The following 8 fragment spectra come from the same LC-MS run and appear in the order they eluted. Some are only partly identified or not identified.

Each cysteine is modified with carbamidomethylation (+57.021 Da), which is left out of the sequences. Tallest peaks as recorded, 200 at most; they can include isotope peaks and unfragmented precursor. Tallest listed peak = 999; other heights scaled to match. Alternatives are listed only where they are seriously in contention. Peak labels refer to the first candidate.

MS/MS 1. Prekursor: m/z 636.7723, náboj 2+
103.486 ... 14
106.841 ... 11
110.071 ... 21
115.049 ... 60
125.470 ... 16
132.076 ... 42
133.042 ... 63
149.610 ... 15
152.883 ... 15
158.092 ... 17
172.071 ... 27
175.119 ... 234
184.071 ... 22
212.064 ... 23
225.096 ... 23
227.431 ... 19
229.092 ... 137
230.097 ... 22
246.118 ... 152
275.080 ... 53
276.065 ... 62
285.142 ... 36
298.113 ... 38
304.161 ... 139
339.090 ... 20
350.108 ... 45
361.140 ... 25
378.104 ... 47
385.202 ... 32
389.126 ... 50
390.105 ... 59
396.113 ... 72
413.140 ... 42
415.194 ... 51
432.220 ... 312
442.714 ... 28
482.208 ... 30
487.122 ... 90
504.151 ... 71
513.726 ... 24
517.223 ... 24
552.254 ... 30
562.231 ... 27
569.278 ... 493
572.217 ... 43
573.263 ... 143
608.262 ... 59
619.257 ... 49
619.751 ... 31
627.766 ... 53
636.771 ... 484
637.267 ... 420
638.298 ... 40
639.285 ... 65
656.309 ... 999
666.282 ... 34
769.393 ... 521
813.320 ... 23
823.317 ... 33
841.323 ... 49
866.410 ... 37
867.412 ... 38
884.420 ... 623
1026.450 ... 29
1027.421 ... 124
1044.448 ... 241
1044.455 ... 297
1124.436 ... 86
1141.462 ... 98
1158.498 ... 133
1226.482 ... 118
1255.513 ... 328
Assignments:
imm. H	110.071
b2	115.049
imm. C(cam)	133.042
y1-NH3	158.092
GN internal	172.071
y1	175.119
b3-NH3	212.064
SH internal	225.096
b3	229.092
b3 iso1	230.097
NC internal	275.080
CD internal	276.065
y2	304.161
y6^2	385.202
b4	389.126
NCD internal	390.105
y3-NH3	415.194
y3	432.220
y7^2	442.714
b5-NH3	487.122
b5	504.151
y8-H2O^2	513.726
y4-NH3	552.254
y4	569.278
y10^2	608.262
p-H2O^2	627.766
p^2	636.771
p^2 iso1	637.267
y5-NH3	639.285
y5	656.309
y6	769.393
b8-H2O	823.317
b8	841.323
y7-H2O	866.410
y7-H2O iso1	867.412
y7	884.420
y8-H2O	1026.450
y8-NH3	1027.421
y8	1044.455
y9-NH3	1141.462
y9	1158.498
Peptide call: GGNCDLSHQER
Chance of being right: 0.99

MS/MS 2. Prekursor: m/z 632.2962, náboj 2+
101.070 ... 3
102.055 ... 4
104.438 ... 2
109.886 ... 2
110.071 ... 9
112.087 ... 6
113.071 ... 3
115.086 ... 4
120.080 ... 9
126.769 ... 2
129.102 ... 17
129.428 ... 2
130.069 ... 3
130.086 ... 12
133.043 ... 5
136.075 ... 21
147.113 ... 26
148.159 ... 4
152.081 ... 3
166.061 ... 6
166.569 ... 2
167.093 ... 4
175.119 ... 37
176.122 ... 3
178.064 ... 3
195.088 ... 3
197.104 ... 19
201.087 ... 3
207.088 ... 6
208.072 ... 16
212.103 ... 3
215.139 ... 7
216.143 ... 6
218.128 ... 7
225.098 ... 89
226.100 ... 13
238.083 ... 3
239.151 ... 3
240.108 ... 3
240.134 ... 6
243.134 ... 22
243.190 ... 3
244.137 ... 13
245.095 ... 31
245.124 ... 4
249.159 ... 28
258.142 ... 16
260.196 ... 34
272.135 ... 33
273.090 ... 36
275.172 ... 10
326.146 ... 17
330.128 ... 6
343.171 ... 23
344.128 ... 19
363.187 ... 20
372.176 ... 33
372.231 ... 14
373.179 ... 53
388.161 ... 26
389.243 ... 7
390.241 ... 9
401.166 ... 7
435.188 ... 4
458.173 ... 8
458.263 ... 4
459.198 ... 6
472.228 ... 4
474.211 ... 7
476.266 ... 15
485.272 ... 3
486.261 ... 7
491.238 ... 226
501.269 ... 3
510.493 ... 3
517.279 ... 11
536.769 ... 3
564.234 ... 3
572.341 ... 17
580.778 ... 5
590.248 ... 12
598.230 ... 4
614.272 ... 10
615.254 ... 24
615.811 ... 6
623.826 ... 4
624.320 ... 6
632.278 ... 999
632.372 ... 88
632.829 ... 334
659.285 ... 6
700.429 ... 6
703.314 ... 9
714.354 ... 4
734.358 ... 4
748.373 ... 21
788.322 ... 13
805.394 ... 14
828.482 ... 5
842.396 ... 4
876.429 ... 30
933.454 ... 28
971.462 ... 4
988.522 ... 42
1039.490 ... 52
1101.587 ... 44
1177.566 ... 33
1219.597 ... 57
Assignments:
imm. E	102.055
imm. H	110.071
y1-H2O	129.102
y1-NH3	130.086
imm. Y	136.075
y1	147.113
a2	197.104
b2-H2O	207.088
b2	225.098
b2 iso1	226.100
y2-H2O	258.142
AEE internal	330.128
y3	363.187
EEI internal	372.176
b3	388.161
AAEE internal	401.166
YAAE internal	435.188
y4-H2O	458.263
b4	459.198
y4	476.266
y6	734.358
b7	788.322
y7	805.394
y8	876.429
y9	1039.490
Peptide call: SHYAAEEISEK
Chance of being right: 0.99

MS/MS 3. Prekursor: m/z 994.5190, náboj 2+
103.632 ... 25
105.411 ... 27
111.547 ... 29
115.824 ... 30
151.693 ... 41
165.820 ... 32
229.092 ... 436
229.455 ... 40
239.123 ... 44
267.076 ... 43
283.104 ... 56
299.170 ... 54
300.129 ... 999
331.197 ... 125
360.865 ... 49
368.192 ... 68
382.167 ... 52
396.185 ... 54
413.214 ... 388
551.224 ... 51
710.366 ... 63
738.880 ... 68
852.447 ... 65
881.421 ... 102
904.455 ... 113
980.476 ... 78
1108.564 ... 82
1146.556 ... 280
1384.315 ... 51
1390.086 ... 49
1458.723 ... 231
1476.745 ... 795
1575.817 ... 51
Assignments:
b2	229.092
b3-NH3	283.104
NAL internal	299.170
b3	300.129
y3	331.197
b4-NH3	396.185
b4	413.214
y7	710.366
y15^2	738.880
y9	881.421
y10	980.476
y11	1108.564
y15-H2O	1458.723
y15	1476.745
y16	1575.817
Peptide call: NNALVPGTIQVNGHGGQPSK
Chance of being right: 0.90

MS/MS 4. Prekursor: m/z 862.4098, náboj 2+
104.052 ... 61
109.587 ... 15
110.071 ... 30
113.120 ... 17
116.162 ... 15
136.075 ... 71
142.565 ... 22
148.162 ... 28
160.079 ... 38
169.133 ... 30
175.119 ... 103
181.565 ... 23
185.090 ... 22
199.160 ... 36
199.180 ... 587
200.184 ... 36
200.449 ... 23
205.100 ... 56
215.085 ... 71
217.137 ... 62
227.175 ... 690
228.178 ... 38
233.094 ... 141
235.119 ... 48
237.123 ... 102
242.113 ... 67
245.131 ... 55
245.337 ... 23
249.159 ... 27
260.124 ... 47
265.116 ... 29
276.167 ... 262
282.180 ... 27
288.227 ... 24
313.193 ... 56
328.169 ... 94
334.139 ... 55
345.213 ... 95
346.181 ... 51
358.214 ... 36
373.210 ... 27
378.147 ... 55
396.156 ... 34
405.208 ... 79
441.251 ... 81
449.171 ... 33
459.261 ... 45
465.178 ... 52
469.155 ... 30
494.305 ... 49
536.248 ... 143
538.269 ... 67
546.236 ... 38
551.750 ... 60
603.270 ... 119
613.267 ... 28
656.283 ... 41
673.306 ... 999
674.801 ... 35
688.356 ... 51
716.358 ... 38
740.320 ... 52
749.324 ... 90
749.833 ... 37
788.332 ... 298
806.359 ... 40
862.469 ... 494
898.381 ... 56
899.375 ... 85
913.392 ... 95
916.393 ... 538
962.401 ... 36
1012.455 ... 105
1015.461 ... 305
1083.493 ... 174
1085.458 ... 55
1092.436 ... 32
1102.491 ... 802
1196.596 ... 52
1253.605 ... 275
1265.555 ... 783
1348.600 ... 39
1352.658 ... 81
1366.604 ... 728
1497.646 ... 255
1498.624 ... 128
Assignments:
imm. M	104.052
imm. H	110.071
imm. Y	136.075
y1	175.119
a2	199.180
a2 iso1	200.184
MT-CO internal	205.100
MT-H2O internal	215.085
LM-CO internal	217.137
b2	227.175
b2 iso1	228.178
MT internal	233.094
TY-CO internal	237.123
LM internal	245.131
TY internal	265.116
y2	276.167
LMT-H2O internal	328.169
LMT internal	346.181
b3	358.214
MTY-H2O internal	378.147
MTY internal	396.156
y3	405.208
b4-H2O	441.251
b4	459.261
y4	536.248
y9^2	551.750
y5-NH3	656.283
y5	673.306
y11-H2O^2	674.801
y12-H2O^2	740.320
y12^2	749.324
y6	788.332
y7-H2O	898.381
y7	916.393
y8	1015.461
y9-NH3	1085.458
y9	1102.491
y10	1265.555
y11-H2O	1348.600
y11	1366.604
y12	1497.646
Peptide call: ILMTYSVQDHMETR
Chance of being right: 0.99

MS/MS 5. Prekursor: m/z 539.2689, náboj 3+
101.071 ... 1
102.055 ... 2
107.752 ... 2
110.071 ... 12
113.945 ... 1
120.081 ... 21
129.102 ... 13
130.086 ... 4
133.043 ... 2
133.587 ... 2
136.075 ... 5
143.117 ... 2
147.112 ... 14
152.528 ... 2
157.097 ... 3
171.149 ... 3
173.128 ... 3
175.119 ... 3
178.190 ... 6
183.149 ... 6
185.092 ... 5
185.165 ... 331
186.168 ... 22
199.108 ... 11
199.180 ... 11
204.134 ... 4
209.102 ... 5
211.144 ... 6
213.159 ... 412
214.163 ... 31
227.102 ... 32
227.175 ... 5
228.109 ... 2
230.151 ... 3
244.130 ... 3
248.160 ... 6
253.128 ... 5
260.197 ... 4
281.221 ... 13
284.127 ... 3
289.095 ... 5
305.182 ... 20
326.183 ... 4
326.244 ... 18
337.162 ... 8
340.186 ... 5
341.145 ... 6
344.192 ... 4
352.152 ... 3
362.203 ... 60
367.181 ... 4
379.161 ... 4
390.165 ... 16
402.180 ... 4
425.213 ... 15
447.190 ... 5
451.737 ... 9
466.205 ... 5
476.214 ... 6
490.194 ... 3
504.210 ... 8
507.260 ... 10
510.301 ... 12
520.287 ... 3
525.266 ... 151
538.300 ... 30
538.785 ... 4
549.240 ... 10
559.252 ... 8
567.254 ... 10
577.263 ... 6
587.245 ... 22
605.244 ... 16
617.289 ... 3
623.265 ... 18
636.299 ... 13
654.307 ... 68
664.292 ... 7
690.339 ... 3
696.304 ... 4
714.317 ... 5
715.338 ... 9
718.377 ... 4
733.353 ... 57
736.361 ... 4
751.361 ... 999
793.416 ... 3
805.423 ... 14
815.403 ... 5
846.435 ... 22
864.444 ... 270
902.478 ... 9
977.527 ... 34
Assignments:
imm. Q	101.071
imm. E	102.055
imm. H	110.071
imm. F	120.081
y1-H2O	129.102
y1-NH3	130.086
imm. C(cam)	133.043
y1	147.112
y2	204.134
b2	209.102
b5^2	284.127
b3	337.162
y8^2	451.737
b4	466.205
y9^2	525.266
b5-H2O	549.240
b5	567.254
b10-H2O^2	577.263
b6-H2O	696.304
b6	714.317
y7	805.423
y8	902.478
Peptide call: AHQETFPSLCQLGK
Chance of being right: 0.60
Lower-ranked matches: another sequence or form (0.40)

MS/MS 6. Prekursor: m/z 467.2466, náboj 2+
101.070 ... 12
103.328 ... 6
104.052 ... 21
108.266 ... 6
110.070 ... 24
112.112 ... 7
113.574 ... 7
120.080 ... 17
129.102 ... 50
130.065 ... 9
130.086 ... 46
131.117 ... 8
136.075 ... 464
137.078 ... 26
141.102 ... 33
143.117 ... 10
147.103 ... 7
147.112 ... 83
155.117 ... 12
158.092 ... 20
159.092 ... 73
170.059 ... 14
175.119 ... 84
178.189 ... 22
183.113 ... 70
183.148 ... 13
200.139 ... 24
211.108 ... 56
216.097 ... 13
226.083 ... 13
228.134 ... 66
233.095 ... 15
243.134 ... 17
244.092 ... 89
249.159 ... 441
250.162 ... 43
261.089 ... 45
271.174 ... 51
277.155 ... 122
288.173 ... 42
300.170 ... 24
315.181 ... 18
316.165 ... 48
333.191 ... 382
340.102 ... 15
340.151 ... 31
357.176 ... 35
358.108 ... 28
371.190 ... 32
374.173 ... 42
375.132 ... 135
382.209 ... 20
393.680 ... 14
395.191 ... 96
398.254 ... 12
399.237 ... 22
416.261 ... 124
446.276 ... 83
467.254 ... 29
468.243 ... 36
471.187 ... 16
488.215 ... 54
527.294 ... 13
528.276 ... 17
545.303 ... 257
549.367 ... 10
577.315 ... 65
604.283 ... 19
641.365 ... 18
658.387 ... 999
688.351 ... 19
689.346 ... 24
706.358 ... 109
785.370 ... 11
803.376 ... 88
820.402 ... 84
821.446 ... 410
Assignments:
imm. M	104.052
y1-H2O	129.102
y1-NH3	130.086
y1	147.112
imm. W	159.092
a2	200.139
b2-NH3	211.108
b2	228.134
y2-H2O	315.181
y2-NH3	316.165
y2	333.191
b3-NH3	340.151
b3	357.176
LEM internal	374.173
y3	446.276
b4-NH3	471.187
b4	488.215
y4	577.315
y5-H2O	688.351
y5	706.358
Peptide call: NLEMLWK
Chance of being right: 0.95

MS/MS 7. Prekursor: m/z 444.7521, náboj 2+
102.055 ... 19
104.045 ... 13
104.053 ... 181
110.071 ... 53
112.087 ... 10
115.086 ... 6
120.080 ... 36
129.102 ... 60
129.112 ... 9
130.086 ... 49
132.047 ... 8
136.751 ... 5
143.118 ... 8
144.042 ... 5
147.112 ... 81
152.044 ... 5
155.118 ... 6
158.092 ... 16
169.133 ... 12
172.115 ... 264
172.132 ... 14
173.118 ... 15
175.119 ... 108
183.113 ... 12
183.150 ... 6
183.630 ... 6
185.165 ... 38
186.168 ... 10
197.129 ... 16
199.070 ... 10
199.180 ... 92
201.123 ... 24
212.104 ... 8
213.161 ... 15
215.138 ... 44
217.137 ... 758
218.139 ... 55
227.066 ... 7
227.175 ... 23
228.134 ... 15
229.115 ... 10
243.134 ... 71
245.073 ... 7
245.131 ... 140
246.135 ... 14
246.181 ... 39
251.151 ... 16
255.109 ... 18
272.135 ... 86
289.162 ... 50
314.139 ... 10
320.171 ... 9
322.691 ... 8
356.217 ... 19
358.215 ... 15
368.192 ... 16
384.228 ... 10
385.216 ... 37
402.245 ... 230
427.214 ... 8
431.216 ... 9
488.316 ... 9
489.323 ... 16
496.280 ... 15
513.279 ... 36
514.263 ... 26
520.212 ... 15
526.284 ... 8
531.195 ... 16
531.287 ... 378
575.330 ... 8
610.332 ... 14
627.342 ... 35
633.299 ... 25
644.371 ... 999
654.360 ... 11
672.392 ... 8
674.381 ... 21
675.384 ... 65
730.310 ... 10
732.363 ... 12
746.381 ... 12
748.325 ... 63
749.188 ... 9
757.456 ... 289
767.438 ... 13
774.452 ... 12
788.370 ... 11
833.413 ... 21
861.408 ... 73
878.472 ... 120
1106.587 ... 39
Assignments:
imm. E	102.055
imm. M	104.053
imm. R-NH3	112.087
imm. R	129.112
y1-NH3	158.092
y1	175.119
LL-CO internal	199.180
LE-CO internal	215.138
a2	217.137
a2 iso1	218.139
LL internal	227.175
IN internal	228.134
LE internal	243.134
b2	245.131
b2 iso1	246.135
y2-NH3	272.135
y2	289.162
y5^2	322.691
LLE internal	356.217
b3	358.215
y3-NH3	385.216
y3	402.245
y4-H2O	513.279
y4-NH3	514.263
y4	531.287
y5-NH3	627.342
y5	644.371
y6	757.456
Peptide call: MLLEINR
Chance of being right: 0.99

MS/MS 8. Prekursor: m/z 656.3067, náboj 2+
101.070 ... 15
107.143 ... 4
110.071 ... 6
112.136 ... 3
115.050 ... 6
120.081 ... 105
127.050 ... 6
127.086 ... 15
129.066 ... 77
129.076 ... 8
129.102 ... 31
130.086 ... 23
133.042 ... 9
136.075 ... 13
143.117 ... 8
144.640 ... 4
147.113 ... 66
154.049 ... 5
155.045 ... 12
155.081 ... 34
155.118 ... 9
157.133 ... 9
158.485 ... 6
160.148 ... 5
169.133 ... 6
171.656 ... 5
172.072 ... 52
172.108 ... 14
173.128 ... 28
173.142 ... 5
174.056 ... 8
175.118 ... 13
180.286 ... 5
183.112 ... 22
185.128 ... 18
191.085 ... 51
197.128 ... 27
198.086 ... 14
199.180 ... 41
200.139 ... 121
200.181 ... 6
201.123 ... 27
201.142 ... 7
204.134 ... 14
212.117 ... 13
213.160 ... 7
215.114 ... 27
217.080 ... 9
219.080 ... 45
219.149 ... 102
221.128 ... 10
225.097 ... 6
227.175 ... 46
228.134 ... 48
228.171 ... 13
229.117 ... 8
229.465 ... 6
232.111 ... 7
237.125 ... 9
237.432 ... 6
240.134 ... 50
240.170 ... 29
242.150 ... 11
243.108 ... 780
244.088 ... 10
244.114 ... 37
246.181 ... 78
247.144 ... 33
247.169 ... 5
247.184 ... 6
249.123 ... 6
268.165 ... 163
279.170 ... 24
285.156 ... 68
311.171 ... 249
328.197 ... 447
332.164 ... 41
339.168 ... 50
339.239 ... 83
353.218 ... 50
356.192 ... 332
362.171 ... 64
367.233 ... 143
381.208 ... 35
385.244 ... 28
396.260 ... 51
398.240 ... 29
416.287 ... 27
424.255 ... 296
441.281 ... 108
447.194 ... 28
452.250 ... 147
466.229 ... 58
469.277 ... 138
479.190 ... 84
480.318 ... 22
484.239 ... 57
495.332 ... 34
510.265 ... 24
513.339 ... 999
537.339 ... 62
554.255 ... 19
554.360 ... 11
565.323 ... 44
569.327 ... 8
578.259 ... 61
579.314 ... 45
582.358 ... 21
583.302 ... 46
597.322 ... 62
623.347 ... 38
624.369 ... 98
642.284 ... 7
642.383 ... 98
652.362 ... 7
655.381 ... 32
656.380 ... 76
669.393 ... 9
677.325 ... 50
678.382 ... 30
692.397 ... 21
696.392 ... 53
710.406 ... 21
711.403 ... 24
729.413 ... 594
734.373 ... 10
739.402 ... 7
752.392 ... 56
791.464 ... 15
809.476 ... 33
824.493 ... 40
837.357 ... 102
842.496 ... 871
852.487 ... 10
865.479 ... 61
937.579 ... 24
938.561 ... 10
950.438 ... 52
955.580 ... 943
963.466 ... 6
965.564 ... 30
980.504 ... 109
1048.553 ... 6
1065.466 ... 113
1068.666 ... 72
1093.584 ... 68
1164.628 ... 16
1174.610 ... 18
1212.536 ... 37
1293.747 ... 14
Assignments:
imm. F	120.081
y1-H2O	129.102
y1-NH3	130.086
imm. C(cam)	133.042
y1	147.113
a2	219.149
b2	247.144
y6^2	339.168
b3	362.171
y4	479.190
y5	578.259
y6	677.325
y7	837.357
y8	950.438
y9	1065.466
y10	1212.536
Peptide call: VFDLCVVCGDK
Chance of being right: 0.90

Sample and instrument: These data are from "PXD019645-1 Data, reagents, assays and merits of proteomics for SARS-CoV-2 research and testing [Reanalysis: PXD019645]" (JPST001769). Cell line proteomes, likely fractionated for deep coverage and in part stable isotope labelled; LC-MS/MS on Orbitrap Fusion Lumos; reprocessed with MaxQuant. The sample was digested using trypsin. Instrument used: Orbitrap Fusion Lumos.